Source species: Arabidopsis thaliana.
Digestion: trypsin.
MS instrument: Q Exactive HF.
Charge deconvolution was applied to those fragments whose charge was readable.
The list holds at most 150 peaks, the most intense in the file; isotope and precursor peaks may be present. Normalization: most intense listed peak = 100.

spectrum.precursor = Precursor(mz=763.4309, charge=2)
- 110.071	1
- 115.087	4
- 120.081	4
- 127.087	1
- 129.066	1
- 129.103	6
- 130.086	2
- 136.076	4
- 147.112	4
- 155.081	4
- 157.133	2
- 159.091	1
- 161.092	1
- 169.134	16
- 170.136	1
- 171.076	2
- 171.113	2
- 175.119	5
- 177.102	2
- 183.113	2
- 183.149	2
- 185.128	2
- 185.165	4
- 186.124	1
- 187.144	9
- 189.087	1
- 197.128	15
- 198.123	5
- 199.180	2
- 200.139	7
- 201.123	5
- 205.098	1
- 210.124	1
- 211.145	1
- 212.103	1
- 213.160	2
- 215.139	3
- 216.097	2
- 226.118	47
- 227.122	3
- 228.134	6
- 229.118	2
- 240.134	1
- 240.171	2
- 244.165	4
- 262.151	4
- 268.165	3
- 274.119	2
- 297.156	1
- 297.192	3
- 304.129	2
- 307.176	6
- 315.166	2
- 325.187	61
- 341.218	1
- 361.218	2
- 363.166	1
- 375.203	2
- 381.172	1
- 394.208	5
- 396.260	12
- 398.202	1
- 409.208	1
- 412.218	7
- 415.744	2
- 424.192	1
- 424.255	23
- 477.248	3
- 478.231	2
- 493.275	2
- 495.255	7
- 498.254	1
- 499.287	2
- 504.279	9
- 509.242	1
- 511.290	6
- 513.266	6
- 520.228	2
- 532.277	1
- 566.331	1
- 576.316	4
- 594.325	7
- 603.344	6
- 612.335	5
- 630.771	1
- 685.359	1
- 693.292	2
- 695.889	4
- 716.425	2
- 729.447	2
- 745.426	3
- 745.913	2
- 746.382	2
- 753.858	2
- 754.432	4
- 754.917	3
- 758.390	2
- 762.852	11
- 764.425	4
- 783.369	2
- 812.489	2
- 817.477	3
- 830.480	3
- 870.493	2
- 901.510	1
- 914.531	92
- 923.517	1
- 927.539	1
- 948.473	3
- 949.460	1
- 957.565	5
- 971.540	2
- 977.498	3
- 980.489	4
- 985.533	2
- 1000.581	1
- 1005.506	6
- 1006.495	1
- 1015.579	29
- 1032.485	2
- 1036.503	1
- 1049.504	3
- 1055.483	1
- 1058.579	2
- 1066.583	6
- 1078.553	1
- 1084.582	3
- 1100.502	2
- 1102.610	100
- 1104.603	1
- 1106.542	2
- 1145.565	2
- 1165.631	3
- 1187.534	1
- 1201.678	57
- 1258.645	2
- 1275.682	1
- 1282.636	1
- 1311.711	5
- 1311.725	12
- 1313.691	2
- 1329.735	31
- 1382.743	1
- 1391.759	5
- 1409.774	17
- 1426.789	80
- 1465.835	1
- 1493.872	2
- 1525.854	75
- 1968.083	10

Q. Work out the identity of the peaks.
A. 175.119 (y1 +R); 262.151 (y2 +S); 361.218 (y3 +V); 504.279 (y4 +E[+14.0157]); 603.344 (y5 +V); 716.425 (y6 +L); 817.477 (y7 +T); 914.531 (y8 +P); 1015.579 (y9 +T); 1102.610 (y10 +S); 1201.678 (y11 +V); 1329.735 (y12 +Q); 1426.789 (y13 +P); 197.128 (b2 +VP); 325.187 (b3 +Q); 424.255 (b4 +V); 511.290 (b5 +S); 612.335 (b6 +T); 923.517 (b9 +PTL); 499.287 (y9-18(2+)); 1311.725 (y12-18); 1409.774 (y13-17); 307.176 (b3-18); 493.275 (b5-18); 594.325 (b6-18); 169.134 (a2); 297.192 (a3); 396.260 (a4); 754.432 (precursor-18(2+)); 754.917 (precursor-17(2+)); 1525.854 (precursor); 161.092 (int. ST-28); 171.076 (int. ST-18); 185.165 (int. LV-28); 187.144 (int. TL-28); 189.087 (int. ST); 198.123 (int. PQ-28); 200.139 (int. QV-28); 213.160 (int. LV); 215.139 (int. TL); 226.118 (int. PQ); 228.134 (int. QV); 297.156 (int. QVS-18); 315.166 (int. QVS); 412.218 (int. PQVS); 513.266 (int. PQVST); 170.136 (a2 13C); 227.122 (int. PQ 13C)

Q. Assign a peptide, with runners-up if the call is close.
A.
1. VPQVSTPTLVE[+14.0157]VSR, fairly high

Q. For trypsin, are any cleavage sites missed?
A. No, none.

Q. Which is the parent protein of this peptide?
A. Albumin (ALB, P02769, Bos taurus), residues 438 to 451; it is shared, with other genes numbering 1.

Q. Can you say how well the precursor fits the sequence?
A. Calculated m/z: 763.4329; error: -2.6 ppm.

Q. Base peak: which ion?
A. That's y10 at m/z 1102.610, in other words the last 10 residues (STPTLVEVSR), charge 1+.